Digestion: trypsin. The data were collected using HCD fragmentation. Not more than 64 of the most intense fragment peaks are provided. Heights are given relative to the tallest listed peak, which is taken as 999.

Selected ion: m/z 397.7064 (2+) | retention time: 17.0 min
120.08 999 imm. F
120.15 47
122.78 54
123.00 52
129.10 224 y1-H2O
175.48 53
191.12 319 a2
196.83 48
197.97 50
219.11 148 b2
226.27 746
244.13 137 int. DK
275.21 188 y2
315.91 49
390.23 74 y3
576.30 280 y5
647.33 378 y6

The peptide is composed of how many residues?
7 amino acid residues.

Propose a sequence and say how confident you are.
{"FAGEDKK": "99%"}